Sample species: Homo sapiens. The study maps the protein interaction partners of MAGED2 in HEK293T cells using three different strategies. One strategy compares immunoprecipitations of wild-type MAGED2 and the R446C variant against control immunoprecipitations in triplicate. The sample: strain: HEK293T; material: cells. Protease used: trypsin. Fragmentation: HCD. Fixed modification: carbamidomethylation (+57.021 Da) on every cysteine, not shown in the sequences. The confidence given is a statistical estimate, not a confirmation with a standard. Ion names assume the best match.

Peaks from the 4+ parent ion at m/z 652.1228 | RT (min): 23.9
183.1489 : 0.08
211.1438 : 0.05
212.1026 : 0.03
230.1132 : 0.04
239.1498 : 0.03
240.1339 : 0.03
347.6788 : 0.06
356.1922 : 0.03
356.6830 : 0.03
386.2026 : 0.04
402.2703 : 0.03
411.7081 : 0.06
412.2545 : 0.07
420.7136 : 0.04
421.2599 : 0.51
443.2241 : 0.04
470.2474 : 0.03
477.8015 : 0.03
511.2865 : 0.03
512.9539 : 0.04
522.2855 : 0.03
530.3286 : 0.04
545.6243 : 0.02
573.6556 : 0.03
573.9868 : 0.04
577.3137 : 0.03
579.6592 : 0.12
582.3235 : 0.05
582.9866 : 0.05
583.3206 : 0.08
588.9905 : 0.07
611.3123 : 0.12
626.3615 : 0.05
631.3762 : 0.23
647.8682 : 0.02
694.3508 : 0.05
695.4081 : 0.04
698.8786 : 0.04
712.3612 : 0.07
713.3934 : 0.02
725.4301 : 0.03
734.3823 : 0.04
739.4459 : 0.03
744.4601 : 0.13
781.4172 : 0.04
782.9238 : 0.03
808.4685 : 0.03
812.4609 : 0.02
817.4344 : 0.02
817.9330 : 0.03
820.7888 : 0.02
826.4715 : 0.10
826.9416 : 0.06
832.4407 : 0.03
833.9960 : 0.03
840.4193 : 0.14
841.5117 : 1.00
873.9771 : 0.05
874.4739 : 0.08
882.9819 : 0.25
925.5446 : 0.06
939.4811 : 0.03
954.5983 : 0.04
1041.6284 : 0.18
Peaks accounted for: 402.2703 -> y4; 530.3286 -> y5; 631.3762 -> y6; 744.4601 -> y7; 841.5117 -> y8; 421.2599 -> y8++; 954.5983 -> y9; 477.8015 -> y9++; 1041.6284 -> y10; 833.9960 -> y16++; 386.2026 -> b3; 443.2241 -> b4; 611.3123 -> b6; 712.3612 -> b7; 356.6830 -> b7++; 840.4193 -> b8; 420.7136 -> b8++; 939.4811 -> b9; 470.2474 -> b9++; 698.8786 -> b13++; 782.9238 -> b15++; 522.2855 -> b15+++; 882.9819 -> b17++; 588.9905 -> b17+++; 412.2545 -> y8-H2O++; 239.1498 -> b2-H2O; 240.1339 -> b2-NH3; 694.3508 -> b7-H2O; 347.6788 -> b7-H2O++; 411.7081 -> b8-H2O++; 817.4344 -> b16-H2O++; 817.9330 -> b16-NH3++; 873.9771 -> b17-H2O++; 874.4739 -> b17-NH3++; 583.3206 -> a6; 647.8682 -> parent-NH3++++; 183.1489 -> LP-CO internal; 211.1438 -> LP internal; 212.1026 -> NP internal; 230.1132 -> TQ internal; 511.2865 -> PLTQA internal; 582.3235 -> PLTQAA internal
Match: KQEGPATQVSKKNPASLPLTQAALK - near certain, 99%
Calculated mass: 2604.4599 Da
Precursor error: +0.8 ppm
Backbone bonds with an ion: 14 of 24
Source protein: Treacle protein (TCOF1, Q13428)
Protein positions: 1054-1078
Organism: Homo sapiens
Measured neutral mass: 2604.462 Da
Order not fixed by the main ion series: K1-E3, P5-A6, S10-N13, P14-A15, A22-K25